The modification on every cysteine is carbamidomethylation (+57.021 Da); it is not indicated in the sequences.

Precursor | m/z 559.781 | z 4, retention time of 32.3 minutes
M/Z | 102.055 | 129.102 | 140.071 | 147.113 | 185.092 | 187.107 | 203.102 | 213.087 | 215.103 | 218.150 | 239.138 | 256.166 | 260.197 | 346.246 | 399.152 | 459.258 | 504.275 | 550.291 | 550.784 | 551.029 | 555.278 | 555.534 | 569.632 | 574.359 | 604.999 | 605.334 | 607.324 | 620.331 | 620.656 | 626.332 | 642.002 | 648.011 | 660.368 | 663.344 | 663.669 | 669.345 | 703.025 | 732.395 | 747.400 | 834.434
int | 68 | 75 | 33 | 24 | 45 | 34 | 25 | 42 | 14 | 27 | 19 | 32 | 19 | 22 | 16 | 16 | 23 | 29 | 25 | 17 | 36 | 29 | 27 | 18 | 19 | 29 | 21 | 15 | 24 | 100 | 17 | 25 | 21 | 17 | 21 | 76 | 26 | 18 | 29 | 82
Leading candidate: ETEGLRQEM(ox)SKDLEEVKAK
P(correct): 0.99
PTMs: oxidation on M9
Formula: C92H158N26O36S
Theoretical neutral mass: 2235.1053 Da
Bond coverage: 9 of 18
Species: Homo sapiens
Order not fixed by the main ion series: R6-E14, E15-V16
Marked peaks:
y1: 147.113
y2: 218.150
y3: 346.246
y5: 574.359
y14^3: 569.632
y15^3: 607.324
y16^3: 626.332
y17^3: 669.345
y18^3: 703.025
y1-H2O: 129.102
b2-H2O: 213.087
b4-H2O: 399.152
a1: 102.055
a2: 203.102
precursor-H2O^4: 555.278
precursor-H2O^4+i: 555.534

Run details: Organism of origin: Homo sapiens. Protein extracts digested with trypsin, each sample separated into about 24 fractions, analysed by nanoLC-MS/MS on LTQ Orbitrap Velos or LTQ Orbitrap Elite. Peptides were produced with trypsin as the protease. For these spectra the fragmentation method was HCD.